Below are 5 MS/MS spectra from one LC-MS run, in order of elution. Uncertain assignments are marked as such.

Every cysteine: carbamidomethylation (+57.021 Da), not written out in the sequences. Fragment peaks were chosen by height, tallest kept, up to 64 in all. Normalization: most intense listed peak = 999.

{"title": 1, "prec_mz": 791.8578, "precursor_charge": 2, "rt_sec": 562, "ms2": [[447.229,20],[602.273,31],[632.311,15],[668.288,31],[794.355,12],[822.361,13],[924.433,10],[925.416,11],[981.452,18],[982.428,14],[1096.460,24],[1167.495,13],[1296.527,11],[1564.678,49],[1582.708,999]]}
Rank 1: TGKEADGYQ[Deamidated]NAGASGR, probability 85%
Error: -0.6 ppm
Precursor neutral mass: 1581.701 Da
Marked peaks: 447.229 -> y5, 602.273 -> b6, 632.311 -> y7, 822.361 -> b8, 924.433 -> y9, 981.452 -> y10, 1096.460 -> y11, 1167.495 -> y12, 1296.527 -> y13, 1582.708 -> p

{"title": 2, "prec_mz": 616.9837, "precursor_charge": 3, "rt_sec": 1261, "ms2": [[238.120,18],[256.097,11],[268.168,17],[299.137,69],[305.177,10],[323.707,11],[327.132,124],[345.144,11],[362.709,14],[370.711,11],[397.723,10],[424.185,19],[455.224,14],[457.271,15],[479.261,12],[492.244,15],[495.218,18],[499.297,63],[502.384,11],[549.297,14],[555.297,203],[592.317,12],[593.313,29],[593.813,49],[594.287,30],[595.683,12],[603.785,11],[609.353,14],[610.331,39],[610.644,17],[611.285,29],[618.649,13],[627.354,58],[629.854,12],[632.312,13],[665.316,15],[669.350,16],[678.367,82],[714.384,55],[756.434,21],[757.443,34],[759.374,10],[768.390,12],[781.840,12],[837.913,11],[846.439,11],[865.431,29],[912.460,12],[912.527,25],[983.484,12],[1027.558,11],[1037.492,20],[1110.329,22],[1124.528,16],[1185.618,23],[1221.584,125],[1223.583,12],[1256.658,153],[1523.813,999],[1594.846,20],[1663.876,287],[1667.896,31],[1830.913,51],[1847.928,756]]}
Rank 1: RKLNDPSGDFDNLGATK with an M+1 precursor, probability 60%
Precursor neutral mass: 1847.929 Da (M+1 peak)
Marked peaks: 305.177 -> b5-H2O++, 362.709 -> b6++, 492.244 -> b9++, 609.353 -> b5-H2O, 610.331 -> b5-NH3, 610.644 -> p-H2O+++, 611.285 -> y12++, 627.354 -> b5, 837.913 -> y16-NH3++, 865.431 -> y8, 983.484 -> b9, 1037.492 -> y10, 1124.528 -> y11, 1221.584 -> y12

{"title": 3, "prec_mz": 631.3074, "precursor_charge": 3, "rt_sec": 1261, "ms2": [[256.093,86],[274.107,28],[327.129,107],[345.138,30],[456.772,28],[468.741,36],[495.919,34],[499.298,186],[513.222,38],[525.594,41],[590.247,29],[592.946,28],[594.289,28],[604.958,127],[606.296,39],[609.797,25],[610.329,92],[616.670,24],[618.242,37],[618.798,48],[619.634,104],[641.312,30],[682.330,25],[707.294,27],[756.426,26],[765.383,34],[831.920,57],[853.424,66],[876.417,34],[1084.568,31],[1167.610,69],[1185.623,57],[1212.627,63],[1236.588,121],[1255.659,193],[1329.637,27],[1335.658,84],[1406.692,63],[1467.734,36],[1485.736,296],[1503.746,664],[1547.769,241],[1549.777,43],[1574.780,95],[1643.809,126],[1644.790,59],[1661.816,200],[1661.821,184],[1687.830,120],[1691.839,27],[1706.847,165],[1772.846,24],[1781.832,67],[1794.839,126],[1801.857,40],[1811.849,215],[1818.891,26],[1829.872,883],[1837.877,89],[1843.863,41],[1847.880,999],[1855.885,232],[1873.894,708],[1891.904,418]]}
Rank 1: unidentified
Precursor neutral mass: 1890.900 Da

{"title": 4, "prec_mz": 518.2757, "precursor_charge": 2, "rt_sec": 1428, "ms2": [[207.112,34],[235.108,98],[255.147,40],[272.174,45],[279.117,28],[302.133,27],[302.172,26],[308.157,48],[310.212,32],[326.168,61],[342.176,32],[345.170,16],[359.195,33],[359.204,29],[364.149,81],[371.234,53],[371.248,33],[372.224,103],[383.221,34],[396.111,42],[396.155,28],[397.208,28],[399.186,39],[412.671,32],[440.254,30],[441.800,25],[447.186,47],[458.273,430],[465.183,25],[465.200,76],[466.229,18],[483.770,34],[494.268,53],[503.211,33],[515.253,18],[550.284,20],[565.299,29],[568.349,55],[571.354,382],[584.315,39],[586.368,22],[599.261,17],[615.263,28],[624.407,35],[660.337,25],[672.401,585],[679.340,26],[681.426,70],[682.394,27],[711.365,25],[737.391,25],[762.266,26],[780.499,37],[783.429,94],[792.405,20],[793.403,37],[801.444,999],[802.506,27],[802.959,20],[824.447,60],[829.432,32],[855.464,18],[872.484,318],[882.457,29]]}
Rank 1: YAETISVPR, probability 99%
Error: -2.7 ppm
Precursor neutral mass: 1034.537 Da
Marked peaks: 207.112 -> a2, 235.108 -> b2, 255.147 -> y2-NH3, 272.174 -> y2, 302.133 -> int. AET, 302.172 -> int. TIS, 364.149 -> b3, 371.234 -> y3, 440.254 -> y4-H2O, 447.186 -> b4-H2O, 458.273 -> y4, 465.200 -> b4, 571.354 -> y5, 672.401 -> y6, 783.429 -> y7-H2O, 801.444 -> y7, 855.464 -> y8-NH3, 872.484 -> y8

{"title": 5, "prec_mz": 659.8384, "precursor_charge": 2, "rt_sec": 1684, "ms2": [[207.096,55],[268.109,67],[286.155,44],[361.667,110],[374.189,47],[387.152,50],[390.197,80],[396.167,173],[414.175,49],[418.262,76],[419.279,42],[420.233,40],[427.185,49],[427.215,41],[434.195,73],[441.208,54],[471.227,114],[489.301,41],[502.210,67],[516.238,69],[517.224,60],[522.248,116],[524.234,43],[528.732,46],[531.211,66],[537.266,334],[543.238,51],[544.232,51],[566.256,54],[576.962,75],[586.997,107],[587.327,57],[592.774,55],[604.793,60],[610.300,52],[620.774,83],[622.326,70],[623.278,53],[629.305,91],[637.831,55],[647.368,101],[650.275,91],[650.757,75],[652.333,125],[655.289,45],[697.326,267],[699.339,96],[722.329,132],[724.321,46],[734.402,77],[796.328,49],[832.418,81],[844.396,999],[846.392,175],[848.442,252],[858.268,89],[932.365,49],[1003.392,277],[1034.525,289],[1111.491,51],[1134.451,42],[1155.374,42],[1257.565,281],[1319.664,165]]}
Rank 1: GNIWNSSAAGITK, probability 99%
Error: -4.1 ppm
Precursor neutral mass: 1317.662 Da
Marked peaks: 418.262 -> y4, 471.227 -> b4, 489.301 -> y5, 622.326 -> y12-H2O++, 647.368 -> y7, 655.289 -> b6-NH3, 734.402 -> y8, 848.442 -> y9, 1034.525 -> y10

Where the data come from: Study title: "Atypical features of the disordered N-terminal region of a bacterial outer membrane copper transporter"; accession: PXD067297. Taxonomy: Caulobacter vibrioides NA1000. Sample details: strain: NA1000; medium: PYE. Peptides were produced with trypsin as the protease. Instrument: timsTOF Pro.